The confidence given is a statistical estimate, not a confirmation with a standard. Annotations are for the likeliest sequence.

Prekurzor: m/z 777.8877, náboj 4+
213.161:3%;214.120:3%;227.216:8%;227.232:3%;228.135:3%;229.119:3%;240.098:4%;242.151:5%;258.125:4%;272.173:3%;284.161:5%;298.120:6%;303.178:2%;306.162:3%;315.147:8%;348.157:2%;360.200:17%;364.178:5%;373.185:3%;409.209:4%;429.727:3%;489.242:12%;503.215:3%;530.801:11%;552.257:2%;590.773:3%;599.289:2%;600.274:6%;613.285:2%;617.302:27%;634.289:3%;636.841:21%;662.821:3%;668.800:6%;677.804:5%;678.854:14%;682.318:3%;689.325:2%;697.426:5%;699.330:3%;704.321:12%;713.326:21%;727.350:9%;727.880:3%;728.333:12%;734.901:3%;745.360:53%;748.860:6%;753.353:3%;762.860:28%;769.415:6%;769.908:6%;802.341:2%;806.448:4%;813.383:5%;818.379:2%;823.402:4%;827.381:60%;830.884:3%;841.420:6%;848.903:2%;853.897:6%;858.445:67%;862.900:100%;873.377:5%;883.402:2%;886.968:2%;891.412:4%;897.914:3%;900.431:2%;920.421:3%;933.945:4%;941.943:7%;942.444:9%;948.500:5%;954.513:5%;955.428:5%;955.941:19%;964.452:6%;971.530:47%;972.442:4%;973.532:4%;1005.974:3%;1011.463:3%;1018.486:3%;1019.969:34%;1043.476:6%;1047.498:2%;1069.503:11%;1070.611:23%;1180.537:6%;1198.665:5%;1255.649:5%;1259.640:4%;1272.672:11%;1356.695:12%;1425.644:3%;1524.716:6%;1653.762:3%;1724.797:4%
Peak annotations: y2 (303.18); y3 (360.20); y4 (489.24); y5 (617.30); y6 (745.36); y6++ (373.19); y7 (858.45); y7++ (429.73); y8 (971.53); y10 (1198.67); b3 (348.16); b7 (802.34); b8 (873.38); b9 (972.44); b10 (1043.48); b11 (1180.54); b11++ (590.77); b12++ (634.29); b13++ (677.80); b14 (1425.64); b14++ (713.33); b15 (1524.72); b15++ (762.86); b16 (1653.76); b16++ (827.38); b17 (1724.80); b17++ (862.90); b18++ (955.94); b19++ (1019.97); b20++ (1069.50); y5-H2O (599.29); y5-NH3 (600.27); y6-H2O (727.35); y6-NH3 (728.33); y6-H2O++ (364.18); y7-NH3 (841.42); b13-H2O++ (668.80); b14-H2O++ (704.32); b16-H2O++ (818.38); b17-H2O++ (853.90); b19-NH3++ (1011.46); int(VI) (213.16); int(QV) (228.14); int(VE) (229.12); int(LQ) (242.15); int(AW) (258.13); int(WQ) (315.15)
Proposed sequence: AEFSETHAVAHSSAVEAWQVILQQEGQR [0.99]
Mods: none
Elemental formula: C135H206N40O45
Theoretical neutral mass: 3107.5061 Da
Bonds covered: 21 of 27
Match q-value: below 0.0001
Residues the ladder does not order: A1-F3, S4-H7, Q27-R28

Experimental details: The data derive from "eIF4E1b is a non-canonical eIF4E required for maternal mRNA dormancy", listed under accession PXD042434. The sample under study is from Danio rerio. The sample was digested using trypsin. How were the ions fragmented? By HCD.